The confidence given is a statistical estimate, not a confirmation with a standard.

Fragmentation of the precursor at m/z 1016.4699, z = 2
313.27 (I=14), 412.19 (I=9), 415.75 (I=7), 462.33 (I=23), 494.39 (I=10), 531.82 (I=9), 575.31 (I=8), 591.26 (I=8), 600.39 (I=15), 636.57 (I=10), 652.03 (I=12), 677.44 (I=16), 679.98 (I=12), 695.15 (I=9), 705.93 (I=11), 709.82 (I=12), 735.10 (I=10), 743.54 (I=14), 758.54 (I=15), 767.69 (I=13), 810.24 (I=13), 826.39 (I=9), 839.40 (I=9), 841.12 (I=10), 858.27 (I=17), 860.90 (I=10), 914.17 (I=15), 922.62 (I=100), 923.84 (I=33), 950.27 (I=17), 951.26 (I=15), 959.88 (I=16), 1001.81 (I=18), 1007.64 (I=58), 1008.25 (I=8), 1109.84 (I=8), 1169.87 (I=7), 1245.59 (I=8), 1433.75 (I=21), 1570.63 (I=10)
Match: STPSQVTSEEKDGHSPMSK [0.90]
Modifications: none
Intensity explained: 37%
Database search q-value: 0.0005
Organism: Mus musculus
Observed mass: 2030.925 Da
Residues whose order the peaks leave open: S1-T2, P3-V6, T7-K11, G13-S15, P16-K19
Fragment assignments: 462.33 -> y4 | 600.39 -> b6 | 743.54 -> y7 | 858.27 -> y8 | 922.62 -> y17²⁺ | 1007.64 -> precursor-H2O²⁺ | 1570.63 -> b15

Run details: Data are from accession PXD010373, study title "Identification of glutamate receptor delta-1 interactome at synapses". The sample is from Mus musculus. Sample details: strain: Swiss; material: brain synaptic membrane fraction; time: postnatal day 15; extract: immunoprecipitation, on-bead tryptic digest. Protease used: trypsin. Precursors were fragmented using HCD; instrument: Orbitrap Fusion Lumos. Fragment masses are of low resolution, good to about 0.5 m/z.